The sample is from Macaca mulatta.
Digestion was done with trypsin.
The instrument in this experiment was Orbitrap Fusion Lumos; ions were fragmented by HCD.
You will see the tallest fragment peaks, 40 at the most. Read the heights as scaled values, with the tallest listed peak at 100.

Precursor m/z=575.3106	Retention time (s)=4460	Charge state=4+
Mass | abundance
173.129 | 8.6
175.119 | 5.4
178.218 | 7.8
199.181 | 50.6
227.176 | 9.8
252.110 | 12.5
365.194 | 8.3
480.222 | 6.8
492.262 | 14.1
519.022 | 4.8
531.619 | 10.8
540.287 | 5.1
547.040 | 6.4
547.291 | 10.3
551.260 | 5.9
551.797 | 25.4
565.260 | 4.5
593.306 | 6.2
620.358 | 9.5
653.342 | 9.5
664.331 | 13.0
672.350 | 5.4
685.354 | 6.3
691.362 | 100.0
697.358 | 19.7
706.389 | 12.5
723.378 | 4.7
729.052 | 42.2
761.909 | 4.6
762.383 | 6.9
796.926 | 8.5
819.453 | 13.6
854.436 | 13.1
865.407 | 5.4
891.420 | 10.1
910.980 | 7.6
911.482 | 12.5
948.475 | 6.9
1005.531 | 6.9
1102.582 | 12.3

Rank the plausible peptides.
ILGGHLDAKGSFPWQAKMVSR, probability 99%

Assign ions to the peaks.
175.12 is y1+, 199.18 is a2+, 227.18 is b2+, 252.11 is internal GGH, 365.19 is internal LGGH, 492.26 is y4+, 531.62 is y14+++, 547.04 is y20++++, 547.29 is y20++++ isotope, 551.80 is y9++, 620.36 is y5+, 653.34 is y17+++, 672.35 is y18+++, 691.36 is y19+++, 697.36 is y12++, 706.39 is b7+, 729.05 is y20+++, 796.93 is y14++, 819.45 is y7+, 854.44 is y15++, 910.98 is y16++, 911.48 is y16++ isotope, 1005.53 is y8+, 1102.58 is y9+